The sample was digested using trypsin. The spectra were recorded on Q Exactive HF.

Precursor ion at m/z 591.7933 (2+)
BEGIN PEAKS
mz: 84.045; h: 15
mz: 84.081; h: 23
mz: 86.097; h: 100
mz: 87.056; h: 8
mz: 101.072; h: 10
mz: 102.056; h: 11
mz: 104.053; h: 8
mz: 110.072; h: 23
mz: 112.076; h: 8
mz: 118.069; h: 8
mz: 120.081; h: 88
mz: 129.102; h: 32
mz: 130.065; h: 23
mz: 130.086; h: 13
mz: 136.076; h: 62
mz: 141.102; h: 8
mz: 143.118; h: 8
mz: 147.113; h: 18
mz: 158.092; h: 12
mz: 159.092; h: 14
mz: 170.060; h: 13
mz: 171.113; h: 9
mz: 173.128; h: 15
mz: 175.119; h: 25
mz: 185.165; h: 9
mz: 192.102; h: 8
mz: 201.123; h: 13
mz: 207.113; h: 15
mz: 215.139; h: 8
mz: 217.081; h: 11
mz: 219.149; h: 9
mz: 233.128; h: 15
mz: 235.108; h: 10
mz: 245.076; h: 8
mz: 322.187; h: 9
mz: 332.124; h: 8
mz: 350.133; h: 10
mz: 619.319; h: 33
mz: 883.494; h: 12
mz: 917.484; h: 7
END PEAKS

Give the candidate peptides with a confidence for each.
FSDLTPAEFR (almost certain, 99%)

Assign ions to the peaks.
84.045 imm. E-H2O, 86.097 imm. L/I, 102.056 imm. E, 120.081 imm. F, 158.092 y1-NH3, 175.119 y1, 207.113 a2, 215.139 internal LT, 235.108 b2, 322.187 y2, 332.124 b3-H2O, 350.133 b3, 619.319 y5

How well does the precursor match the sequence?
With a calculated m/z of 591.7931, the error comes to +0.3 ppm.